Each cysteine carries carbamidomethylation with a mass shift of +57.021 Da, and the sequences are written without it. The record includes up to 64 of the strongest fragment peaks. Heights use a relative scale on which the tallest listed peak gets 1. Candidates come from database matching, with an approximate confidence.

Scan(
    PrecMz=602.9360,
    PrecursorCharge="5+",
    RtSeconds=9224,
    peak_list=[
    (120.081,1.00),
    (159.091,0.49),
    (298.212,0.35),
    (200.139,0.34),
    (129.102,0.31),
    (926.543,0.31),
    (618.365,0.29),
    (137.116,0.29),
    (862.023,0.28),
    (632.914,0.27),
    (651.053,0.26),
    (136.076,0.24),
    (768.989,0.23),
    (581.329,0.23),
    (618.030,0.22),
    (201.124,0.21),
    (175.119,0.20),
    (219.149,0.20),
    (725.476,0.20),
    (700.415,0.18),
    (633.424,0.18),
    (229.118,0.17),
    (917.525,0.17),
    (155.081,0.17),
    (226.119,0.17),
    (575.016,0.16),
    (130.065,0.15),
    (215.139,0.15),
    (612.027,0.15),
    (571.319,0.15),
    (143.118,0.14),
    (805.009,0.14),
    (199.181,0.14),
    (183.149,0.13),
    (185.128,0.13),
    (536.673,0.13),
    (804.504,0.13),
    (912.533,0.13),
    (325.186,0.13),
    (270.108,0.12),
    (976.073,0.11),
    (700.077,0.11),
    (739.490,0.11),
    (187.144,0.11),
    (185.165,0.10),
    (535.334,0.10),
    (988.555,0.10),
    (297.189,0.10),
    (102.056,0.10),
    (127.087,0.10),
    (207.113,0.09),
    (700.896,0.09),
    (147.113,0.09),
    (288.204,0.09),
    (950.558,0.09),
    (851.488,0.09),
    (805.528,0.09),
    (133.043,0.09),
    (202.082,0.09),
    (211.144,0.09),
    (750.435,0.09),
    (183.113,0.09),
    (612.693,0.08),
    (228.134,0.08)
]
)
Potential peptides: {"GPAVIECWFVEDASGKGLAKRPGALLLR": "high, 99%"}
PTMs: only the fixed ones; Share of listed intensity explained: 61%; Bonds covered: 14 of 27; From protein: Tapasin (TAPBP, O15533); Protein's organism: Homo sapiens; Measured neutral mass: 3009.644 Da; Order not fixed by the main ion series: G1-P2, I5-W8, G15-K16, G17-R21, P22-L26
Assigned peaks:
102.056 → imm(E)
120.081 → imm(F)
127.087 → a2
133.043 → imm(C(cam))
155.081 → b2
159.091 → imm(W)
175.119 → y1
185.128 → internal LA
200.139 → internal AK
201.124 → internal VE-CO
226.119 → b3
229.118 → internal VE
288.204 → y2
298.212 → internal ALL
325.186 → b4
536.673 → y16^3
575.016 → y17^3
618.030 → y18^3
618.365 → y18^3+i
632.914 → y12^2
651.053 → y19^3
700.077 → y20^3
700.415 → y20^3+i
725.476 → y14^2
739.490 → y7
768.989 → y15^2
804.504 → y16^2
805.009 → y16^2+i
862.023 → y17^2
926.543 → y18^2
976.073 → y19^2

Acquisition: Sample source (organism): Homo sapiens. Experimental condition: material: breast tumour tissue (FFPE) spiked with super-SILAC mix. How were the ions fragmented? By HCD.